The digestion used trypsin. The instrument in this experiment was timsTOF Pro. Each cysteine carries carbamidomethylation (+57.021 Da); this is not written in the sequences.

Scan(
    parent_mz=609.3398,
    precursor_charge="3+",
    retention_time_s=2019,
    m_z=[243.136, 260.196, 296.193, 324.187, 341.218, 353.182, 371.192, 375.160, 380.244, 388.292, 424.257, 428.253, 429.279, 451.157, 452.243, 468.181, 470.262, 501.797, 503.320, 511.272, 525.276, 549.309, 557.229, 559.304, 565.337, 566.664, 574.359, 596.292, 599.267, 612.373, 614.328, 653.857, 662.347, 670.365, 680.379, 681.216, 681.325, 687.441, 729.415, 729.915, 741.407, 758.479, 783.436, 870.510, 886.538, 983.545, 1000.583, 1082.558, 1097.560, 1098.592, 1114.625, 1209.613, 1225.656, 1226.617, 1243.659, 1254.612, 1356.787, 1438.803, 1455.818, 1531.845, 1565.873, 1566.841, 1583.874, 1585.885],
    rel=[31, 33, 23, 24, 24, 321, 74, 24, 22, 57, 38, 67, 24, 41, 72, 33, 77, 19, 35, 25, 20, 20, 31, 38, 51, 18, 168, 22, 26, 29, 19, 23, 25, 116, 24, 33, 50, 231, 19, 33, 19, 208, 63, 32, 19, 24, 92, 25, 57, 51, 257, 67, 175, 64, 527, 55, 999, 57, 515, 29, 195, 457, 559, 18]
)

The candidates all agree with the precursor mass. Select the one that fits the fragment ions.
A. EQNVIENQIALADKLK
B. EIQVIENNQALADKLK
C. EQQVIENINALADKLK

EIQVIENNQALADKLK, listed as B.

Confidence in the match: 0.99
Ions assigned: 1583.874 y14; 1243.659 y11; 1455.818 y13; 353.182 b3-H2O; 1114.625 y10; 687.441 y6; 758.479 y7; 1565.873 y14-H2O; 1225.656 y11-H2O; 574.359 y5; 670.365 y12-NH3^2; 1000.583 y9; 470.262 b4; 371.192 b3; 428.253 int LADK; 783.436 y14-H2O^2; 1438.803 y13-NH3; 388.292 y3; 565.337 b5-H2O; 503.320 y4; 260.196 y2; 243.136 b2; 341.218 int IQV; 983.545 y9-NH3; 549.309 y10-NH3^2; 886.538 y8